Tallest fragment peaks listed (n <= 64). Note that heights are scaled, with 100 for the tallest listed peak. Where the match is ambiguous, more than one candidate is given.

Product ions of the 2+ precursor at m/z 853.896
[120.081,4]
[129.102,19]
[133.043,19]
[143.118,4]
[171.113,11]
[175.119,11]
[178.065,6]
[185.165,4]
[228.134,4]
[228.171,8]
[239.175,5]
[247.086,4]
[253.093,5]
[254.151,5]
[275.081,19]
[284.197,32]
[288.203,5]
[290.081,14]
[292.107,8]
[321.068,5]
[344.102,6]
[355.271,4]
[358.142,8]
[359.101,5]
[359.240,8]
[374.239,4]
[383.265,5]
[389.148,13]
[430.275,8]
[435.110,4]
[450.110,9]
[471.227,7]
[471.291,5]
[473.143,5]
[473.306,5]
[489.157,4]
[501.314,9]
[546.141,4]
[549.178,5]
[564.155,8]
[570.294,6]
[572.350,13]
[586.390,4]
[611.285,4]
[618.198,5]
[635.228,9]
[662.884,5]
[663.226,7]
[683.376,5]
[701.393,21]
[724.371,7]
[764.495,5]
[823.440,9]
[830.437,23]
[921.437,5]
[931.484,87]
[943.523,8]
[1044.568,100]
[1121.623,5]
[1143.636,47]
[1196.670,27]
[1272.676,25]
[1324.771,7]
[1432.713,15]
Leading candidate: GGC[Carbamidomethyl]C[Carbamidomethyl]EVITEEAAAALR [0.99]
Molecular formula: C68H115N21O26S2
Bond coverage: 13 of 15
Protein match: Probable E3 ubiquitin-protein ligase HECTD4 (HECTD4, Q9Y4D8)
Residues: 1578-1593
Precursor neutral mass: 1705.777 Da
Order not fixed by the main ion series: G1-C3
Identified fragments: 133.04 imm. C(cam) | 175.12 y(1) | 247.09 a(3) | 275.08 b(3) | 288.20 y(2) | 290.08 internal C[Carbamidomethyl]E | 321.07 internal C[Carbamidomethyl]C[Carbamidomethyl] | 359.24 y(3) | 389.15 internal C[Carbamidomethyl]EV | 430.28 y(4) | 435.11 b(4) | 450.11 internal C[Carbamidomethyl]C[Carbamidomethyl]E | 501.31 y(5) | 546.14 b(5)-H2O | 549.18 internal C[Carbamidomethyl]C[Carbamidomethyl]EV | 564.16 b(5) | 572.35 y(6) | 635.23 a(6) | 663.23 b(6) | 701.39 y(7) | 830.44 y(8) | 931.48 y(9) | 1044.57 y(10) | 1143.64 y(11) | 1272.68 y(12) | 1432.71 y(13)

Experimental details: The sample was prepared from Homo sapiens. The sample: clinical group: histologically normal; time: adult; material: retina; extract: basic reversed-phase peptide fractionation; method: basic reversed-phase fractionation, LTQ Orbitrap Elite; fraction: 23. The proteins were cleaved with trypsin. Tandem mass spectra were obtained by HCD.